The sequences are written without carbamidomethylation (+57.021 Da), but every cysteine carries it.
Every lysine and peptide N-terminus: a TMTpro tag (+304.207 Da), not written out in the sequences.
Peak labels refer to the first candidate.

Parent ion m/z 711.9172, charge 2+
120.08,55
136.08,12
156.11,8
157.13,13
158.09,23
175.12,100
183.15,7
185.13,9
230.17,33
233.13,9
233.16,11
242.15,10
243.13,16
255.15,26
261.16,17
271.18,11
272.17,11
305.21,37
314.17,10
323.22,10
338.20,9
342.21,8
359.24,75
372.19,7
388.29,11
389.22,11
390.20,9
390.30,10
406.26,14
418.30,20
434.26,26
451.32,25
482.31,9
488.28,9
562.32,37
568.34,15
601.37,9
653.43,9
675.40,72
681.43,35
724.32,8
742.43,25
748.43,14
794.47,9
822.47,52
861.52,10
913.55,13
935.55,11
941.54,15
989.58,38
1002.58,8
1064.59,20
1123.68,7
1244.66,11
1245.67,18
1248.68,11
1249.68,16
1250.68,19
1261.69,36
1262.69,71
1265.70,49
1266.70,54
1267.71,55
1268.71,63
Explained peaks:
175.12	y1 +R
359.24	y3 +AI
488.28	y4 +E
601.37	y5 +L
748.43	y6 +F
861.52	y7 +L
989.58	y8 +Q
434.26	b1 +E
562.32	b2 +Q
675.40	b3 +L
822.47	b4 +F
935.55	b5 +L
1064.59	b6 +E
158.09	y1-NH3
271.18	y2-NH3
342.21	y3-NH3
406.26	a1
794.47	a4
314.17	internal-LEA
372.19	internal-FLE-H2O
389.22	internal-QLF
390.20	internal-FLE
120.08	imm. F
305.21	whole tag
Proposed sequence: EQLFLEAIR
Estimated confidence: near certain
Error: -0.3 ppm
Share of listed intensity explained: 45%
Backbone bonds with an ion: 7 of 8
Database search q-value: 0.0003
Protein: IgG receptor FcRn large subunit p51 (Fcgrt, P13599)
Protein positions: 94-102
Organism: Rattus norvegicus
Observed mass: 1421.820 Da

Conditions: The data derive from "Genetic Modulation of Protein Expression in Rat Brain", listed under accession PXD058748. The sample analysed here came from Rattus norvegicus. Sample details: material: whole brain. Enzymatic digestion was performed using trypsin. Acquisition details: instrument Orbitrap Fusion, fragmentation HCD.